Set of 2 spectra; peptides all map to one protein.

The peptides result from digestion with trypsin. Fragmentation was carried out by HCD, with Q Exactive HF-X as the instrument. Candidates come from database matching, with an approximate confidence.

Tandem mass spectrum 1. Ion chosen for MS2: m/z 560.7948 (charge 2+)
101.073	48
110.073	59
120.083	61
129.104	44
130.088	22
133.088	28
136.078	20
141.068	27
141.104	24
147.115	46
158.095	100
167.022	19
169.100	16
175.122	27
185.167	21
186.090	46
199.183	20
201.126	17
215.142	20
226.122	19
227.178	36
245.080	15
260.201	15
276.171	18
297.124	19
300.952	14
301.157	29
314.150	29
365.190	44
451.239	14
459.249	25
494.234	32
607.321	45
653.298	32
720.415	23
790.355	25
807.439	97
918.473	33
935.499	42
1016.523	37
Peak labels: imm. Q at 101.073; y1-H2O at 129.104; y1-NH3 at 130.088; y1 at 147.115; a2 at 158.095; b2 at 186.090; int(LL-CO) at 199.183; int(SL) at 201.126; int(LL) at 227.178; b3-NH3 at 297.124; b3 at 314.150; y3 at 365.190; y8-H2O²⁺ at 459.249; y4 at 494.234; y5 at 607.321; y7 at 807.439; y8-NH3 at 918.473; y8 at 935.499
Best hit: NAQSLLESMK, 99%

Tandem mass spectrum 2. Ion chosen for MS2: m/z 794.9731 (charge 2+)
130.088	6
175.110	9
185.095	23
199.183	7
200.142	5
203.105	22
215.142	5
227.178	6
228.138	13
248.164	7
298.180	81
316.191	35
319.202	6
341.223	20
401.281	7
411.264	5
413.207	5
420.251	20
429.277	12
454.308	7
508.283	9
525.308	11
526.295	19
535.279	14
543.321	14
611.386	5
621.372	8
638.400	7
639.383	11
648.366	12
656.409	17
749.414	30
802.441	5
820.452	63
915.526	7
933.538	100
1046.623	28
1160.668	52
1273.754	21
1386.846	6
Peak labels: y1-NH3 at 130.088; a2 at 175.110; b2-H2O at 185.095; int(LL-CO) at 199.183; int(LN-CO) at 200.142; b2 at 203.105; int(TL) at 215.142; int(LL) at 227.178; int(LN) at 228.138; y2 at 248.164; b3-H2O at 298.180; b3 at 316.191; y3 at 319.202; int(LLN) at 341.223; a4 at 401.281; b4-H2O at 411.264; y4 at 420.251; b4 at 429.277; int(LLNI) at 454.308; b5-H2O at 525.308; b5-NH3 at 526.295; y5 at 535.279; b5 at 543.321; b6-H2O at 638.400; b6-NH3 at 639.383; y6 at 648.366; b6 at 656.409; y7 at 749.414; y8-H2O at 802.441; y8 at 820.452; y9-H2O at 915.526; y9 at 933.538; y10 at 1046.623; y11 at 1160.668; y12 at 1273.754; y13 at 1386.846
Best hit: TTLLNILATLDTATK, 99%

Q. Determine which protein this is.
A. ABC transporter (ATP-binding protein) efflux of cationic peptides bacitracin ABC efflux transporter (yxdL, A0A1D2L950, Brochothrix thermosphacta).

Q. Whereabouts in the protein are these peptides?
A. TTLLNILATLDTATK (50-64), NAQSLLESMK (181-190).

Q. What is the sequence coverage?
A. Sequence coverage: 25/252 residues, 10%.